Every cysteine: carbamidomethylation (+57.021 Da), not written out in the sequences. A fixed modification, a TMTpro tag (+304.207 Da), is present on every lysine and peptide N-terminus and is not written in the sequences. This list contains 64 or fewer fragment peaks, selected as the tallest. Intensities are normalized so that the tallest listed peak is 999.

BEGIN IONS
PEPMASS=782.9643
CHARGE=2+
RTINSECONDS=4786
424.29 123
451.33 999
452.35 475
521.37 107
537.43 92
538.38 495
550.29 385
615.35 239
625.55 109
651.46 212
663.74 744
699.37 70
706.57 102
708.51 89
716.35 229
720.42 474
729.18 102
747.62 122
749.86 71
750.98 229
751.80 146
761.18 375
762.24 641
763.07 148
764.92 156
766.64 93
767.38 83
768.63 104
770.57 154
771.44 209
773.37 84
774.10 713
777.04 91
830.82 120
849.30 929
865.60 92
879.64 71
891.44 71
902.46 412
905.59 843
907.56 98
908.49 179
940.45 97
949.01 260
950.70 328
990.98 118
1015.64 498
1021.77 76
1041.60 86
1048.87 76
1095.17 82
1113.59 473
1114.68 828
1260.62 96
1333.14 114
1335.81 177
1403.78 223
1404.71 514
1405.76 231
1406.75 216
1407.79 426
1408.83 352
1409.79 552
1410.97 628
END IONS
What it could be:
#1 FYTGELVK	99%
Chemical formula: C62[13C]14H119N11[15N]4O19 | Share of listed intensity explained: 40% | Backbone bonds with an ion: 7 of 7 | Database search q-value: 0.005 | Protein match: Polyamine-transporting ATPase 13A3 (ATP13A3, Q9H7F0) | Protein positions: 370-377 | Observed mass: 1563.914 Da
Ion assignments: y1 = 451.33 | y5 = 849.30 | b7 = 1114.68 | y3 = 663.74 | p-H2O++ = 774.10 | b6 = 1015.64 | y7 = 1113.59 | b5 = 902.46 | y2 = 550.29 | y6 = 950.70 | b2 = 615.35 | b3 = 716.35 | a1 = 424.29 | b4 = 773.37 | b3-NH3 = 699.37

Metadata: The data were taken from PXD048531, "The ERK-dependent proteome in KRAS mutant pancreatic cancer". This sample is of Homo sapiens origin. Experimental condition: material: cultured cells; health: pancreatic ductal adenocarcinoma (KRAS mutant); extract: total peptides (global proteome); multiplexed conditions: SCH772984 1 uM vs vehicle (DMSO), 1 h and 24 h; fraction: 16. Proteins were proteolysed with trypsin. The measurements used Orbitrap Fusion Lumos as the mass spectrometer and CID for fragmentation. Fragment masses are of low resolution, good to about 0.5 m/z.